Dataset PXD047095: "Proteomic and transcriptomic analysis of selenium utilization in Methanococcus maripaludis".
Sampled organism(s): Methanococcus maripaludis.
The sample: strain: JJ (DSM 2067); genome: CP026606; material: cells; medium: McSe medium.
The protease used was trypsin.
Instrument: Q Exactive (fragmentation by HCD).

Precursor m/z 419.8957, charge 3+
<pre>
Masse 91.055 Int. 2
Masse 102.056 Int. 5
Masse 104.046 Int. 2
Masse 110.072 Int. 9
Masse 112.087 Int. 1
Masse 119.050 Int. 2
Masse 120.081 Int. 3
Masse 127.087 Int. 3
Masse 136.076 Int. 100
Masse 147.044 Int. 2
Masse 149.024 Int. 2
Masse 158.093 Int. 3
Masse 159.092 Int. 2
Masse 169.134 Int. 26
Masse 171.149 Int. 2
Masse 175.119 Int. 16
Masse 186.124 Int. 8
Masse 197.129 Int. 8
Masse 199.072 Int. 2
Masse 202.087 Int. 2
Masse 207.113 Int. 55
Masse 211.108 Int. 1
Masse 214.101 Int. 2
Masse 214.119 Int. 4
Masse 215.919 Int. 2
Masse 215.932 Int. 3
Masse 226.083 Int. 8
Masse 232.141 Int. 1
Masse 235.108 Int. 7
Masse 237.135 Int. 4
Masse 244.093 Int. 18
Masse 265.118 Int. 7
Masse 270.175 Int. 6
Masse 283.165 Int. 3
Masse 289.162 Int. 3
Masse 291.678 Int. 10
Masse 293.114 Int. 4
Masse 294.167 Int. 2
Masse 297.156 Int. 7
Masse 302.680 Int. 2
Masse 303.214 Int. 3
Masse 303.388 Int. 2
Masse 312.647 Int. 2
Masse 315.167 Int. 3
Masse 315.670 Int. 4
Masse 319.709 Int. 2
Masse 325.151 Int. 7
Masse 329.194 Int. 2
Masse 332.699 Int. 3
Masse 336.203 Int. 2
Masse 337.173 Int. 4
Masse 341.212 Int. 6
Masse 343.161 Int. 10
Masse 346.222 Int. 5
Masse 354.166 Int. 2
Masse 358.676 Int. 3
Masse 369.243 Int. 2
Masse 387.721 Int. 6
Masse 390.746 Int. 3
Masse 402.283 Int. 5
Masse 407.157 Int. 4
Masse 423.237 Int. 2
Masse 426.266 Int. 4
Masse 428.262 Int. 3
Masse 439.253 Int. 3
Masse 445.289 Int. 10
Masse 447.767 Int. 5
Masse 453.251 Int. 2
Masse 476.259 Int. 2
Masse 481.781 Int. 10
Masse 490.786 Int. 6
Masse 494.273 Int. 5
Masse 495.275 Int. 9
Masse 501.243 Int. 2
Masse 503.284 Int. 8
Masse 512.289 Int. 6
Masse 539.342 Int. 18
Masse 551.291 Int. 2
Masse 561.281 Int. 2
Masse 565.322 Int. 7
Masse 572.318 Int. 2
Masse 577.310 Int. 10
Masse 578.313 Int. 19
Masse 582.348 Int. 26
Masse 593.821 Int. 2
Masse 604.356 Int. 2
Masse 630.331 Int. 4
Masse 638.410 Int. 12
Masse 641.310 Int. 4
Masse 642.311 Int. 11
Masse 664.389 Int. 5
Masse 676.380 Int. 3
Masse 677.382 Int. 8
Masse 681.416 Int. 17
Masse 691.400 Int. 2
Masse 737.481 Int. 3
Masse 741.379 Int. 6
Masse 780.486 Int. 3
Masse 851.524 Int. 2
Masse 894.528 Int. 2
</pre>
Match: AYENVVHVK(carb)R
Match probability: 0.90
Formula: C55H88N18O16; Monoisotopic mass: 1256.6626 Da; Precursor error: +2.1 ppm; Share of listed intensity explained: 59%; Backbone bonds with an ion: 9 of 9; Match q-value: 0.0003; Precursor neutral mass: 1256.665 Da; Order not shown by the fragments: none
Ions assigned: 102.06 imm E; 110.07 imm H; 112.09 imm R-NH3; 136.08 imm Y; 158.09 y1-NH3; 175.12 y1; 186.12 int. NV-CO; 207.11 a2; 214.12 int. NV; 226.08 int. EN-H2O; 235.11 b2; 237.14 int. VH; 244.09 int. EN; 265.12 int. YE-CO; 283.17 y4-NH3++; 291.68 y4++; 293.11 int. YE; 325.15 int. ENV-H2O; 329.19 y2-NH3; 332.70 y5-NH3++; 336.20 int. VVH; 341.21 y5++; 343.16 int. ENV; 346.22 y2; 390.75 y6++; 407.16 int. YEN; 428.26 y3-NH3; 439.25 y7-NH3++; 445.29 y3; 447.77 y7++; 503.28 y8-H2O++; 512.29 y8++; 565.32 y4-NH3; 582.35 y4; 593.82 y9++; 664.39 y5-NH3; 681.42 y5; 780.49 y6; 894.53 y7